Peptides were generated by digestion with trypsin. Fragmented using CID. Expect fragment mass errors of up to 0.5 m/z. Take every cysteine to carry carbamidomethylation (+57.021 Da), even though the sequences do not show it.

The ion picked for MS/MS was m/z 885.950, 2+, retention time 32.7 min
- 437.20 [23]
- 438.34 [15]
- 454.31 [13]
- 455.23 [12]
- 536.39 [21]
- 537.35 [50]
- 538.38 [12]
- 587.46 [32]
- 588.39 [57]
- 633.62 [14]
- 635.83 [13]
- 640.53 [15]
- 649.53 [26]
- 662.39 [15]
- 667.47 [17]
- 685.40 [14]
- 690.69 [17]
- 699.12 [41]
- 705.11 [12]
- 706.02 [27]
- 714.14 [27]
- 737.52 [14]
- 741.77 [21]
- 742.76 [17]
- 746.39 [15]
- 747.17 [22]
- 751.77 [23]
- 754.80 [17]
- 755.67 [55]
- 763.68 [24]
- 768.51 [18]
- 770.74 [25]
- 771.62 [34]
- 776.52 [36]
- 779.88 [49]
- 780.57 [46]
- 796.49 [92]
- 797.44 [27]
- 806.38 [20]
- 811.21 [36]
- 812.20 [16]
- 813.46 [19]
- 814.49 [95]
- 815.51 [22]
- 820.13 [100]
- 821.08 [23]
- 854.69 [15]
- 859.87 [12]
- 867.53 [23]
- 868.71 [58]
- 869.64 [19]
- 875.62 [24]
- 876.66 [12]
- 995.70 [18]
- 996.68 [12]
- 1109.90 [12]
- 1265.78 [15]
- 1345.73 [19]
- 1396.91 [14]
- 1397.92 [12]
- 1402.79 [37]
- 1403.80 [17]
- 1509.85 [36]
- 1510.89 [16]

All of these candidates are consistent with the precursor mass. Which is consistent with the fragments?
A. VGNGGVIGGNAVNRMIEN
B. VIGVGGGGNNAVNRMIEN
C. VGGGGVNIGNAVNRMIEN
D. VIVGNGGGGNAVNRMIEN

Best fit: B

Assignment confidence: 0.99
Peak identities: [(633.62, "b14 2+"), (662.39, "y5"), (699.12, "b15 2+"), (751.77, "y15 2+"), (755.67, "b16 2+"), (776.52, "y6"), (779.88, "y16 2+"), (820.13, "b17 2+"), (875.62, "y7"), (876.66, "y7 iso1"), (995.70, "b12"), (996.68, "b12 iso1"), (1265.78, "b14"), (1345.73, "y13"), (1396.91, "b15"), (1397.92, "b15 iso1"), (1402.79, "y14"), (1403.80, "y14 iso1"), (1509.85, "b16"), (1510.89, "b16 iso1")]